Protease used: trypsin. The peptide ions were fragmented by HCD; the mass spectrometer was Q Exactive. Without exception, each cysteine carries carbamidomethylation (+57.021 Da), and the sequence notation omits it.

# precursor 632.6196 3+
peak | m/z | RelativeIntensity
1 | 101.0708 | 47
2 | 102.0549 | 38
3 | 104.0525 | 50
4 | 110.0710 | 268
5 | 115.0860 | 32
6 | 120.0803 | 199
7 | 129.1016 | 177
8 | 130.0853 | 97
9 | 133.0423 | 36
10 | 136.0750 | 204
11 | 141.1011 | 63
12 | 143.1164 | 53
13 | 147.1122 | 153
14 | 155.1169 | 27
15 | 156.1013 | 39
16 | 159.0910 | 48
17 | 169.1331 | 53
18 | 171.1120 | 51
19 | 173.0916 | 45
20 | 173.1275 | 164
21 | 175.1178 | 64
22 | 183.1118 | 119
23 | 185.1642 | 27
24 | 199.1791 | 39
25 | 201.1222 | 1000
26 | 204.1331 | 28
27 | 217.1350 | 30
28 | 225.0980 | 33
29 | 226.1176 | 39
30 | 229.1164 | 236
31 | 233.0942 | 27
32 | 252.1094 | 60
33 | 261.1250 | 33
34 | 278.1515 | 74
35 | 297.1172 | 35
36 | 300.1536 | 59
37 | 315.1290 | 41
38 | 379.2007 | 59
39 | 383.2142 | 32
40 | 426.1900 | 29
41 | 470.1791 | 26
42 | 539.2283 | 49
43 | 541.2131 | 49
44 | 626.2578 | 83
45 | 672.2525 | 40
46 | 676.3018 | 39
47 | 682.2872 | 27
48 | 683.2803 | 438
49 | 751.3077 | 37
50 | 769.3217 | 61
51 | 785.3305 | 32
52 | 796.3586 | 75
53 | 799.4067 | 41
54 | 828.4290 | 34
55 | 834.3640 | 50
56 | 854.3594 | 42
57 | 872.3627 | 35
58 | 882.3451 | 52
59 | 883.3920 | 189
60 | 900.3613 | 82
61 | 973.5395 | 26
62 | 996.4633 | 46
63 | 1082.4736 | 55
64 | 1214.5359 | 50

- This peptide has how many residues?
  Peptide length = 17 residues.

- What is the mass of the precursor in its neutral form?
  Multiplying (m/z − 1.00728) by 3 gives a neutral mass of 1894.837 Da.

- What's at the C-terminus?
  K, that is, lysine.

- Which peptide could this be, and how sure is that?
  DLAMNHSMISLGSCTMK (99%)

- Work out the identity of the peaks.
  104.05 (imm M); 110.07 (imm H); 129.10 (y1-18); 130.09 (y1-17); 133.04 (imm C(cam)); 143.12 (internal-LG-28); 147.11 (y1); 171.11 (internal-LG); 201.12 (a2); 225.10 (internal-HS); 229.12 (b2); 233.09 (internal-TM); 261.13 (y2-17); 278.15 (y2); 300.15 (b3); 379.20 (y3); 470.18 (internal-MNHS); 539.23 (y4); 626.26 (y5); 676.30 (y12^2); 682.29 (b6); 683.28 (y6); 751.31 (b7-18); 769.32 (b7); 796.36 (y7); 834.36 (y15^2); 872.36 (a8); 882.35 (b8-18); 883.39 (y8); 900.36 (b8); 996.46 (y9); 1082.47 (b10-18); 1214.54 (y11)

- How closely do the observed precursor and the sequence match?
  Theoretical m/z 632.6209; mass error -2.1 ppm.